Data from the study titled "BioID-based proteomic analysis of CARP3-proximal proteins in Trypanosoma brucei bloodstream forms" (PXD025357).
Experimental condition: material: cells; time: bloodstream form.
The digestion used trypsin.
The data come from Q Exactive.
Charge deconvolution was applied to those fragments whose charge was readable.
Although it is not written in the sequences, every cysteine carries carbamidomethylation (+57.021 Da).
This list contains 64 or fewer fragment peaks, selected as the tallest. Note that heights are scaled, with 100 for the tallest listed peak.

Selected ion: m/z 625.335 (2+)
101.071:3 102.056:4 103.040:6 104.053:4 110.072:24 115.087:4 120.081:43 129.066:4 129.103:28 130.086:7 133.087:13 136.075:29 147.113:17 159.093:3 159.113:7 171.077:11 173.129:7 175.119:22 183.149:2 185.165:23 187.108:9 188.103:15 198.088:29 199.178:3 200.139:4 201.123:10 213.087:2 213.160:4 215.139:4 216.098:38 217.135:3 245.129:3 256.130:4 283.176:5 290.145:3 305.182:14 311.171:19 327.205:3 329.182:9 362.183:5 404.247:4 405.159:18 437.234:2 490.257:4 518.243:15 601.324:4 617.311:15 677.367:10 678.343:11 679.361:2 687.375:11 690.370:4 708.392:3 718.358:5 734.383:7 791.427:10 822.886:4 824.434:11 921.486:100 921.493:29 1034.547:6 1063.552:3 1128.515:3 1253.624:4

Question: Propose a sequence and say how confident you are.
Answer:
1. NTLPFCIVTGK [0.99]

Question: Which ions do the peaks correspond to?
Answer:
120.08,immonium F
129.10,y1-H2O
130.09,y1-NH3
147.11,y1
173.13,int VT-CO
185.17,int IV-CO
187.11,y2-NH3
188.10,a2
198.09,b2-H2O
201.12,int VT
213.16,int IV
215.14,int TL
216.10,b2
217.14,int PF-CO
245.13,int PF
305.18,y3
311.17,b3-H2O
329.18,b3
404.25,y4
405.16,int PFC
518.24,int LPFC
617.31,int PFCIV
677.37,y6
718.36,int PFCIVT
824.43,y7
921.49,y8

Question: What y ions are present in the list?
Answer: y1, y3, y4, y6, y7 and y8.

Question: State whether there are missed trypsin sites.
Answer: Missed cleavages: none.